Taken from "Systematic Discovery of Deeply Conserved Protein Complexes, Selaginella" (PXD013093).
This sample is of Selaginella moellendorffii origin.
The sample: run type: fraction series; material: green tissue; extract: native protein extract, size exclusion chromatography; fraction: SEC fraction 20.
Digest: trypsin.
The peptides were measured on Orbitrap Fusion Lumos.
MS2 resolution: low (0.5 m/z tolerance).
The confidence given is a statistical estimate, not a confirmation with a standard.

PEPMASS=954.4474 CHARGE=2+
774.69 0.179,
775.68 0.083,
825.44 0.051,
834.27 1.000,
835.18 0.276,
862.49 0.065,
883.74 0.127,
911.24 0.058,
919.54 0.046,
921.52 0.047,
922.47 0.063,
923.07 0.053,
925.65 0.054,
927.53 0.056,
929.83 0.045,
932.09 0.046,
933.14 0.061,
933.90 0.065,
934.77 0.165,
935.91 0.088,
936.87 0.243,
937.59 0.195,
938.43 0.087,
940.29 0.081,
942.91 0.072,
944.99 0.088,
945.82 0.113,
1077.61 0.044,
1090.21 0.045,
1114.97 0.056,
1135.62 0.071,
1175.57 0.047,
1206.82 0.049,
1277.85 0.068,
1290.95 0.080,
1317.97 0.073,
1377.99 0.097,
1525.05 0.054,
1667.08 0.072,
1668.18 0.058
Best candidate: LQPEYAANM(+15.99)WNEALNK, strong, 90%
Formula: C84H126N22O27S
Bond coverage: 4 of 15
Stretches of unproven order: L1-Q2, P3-Y5, N8-K16
Assigned peaks:
834.27  y14(2+)
945.82  precursor-18(2+)
1135.62  y9
1206.82  y10
1277.85  y11
1667.08  y14
1668.18  y14+i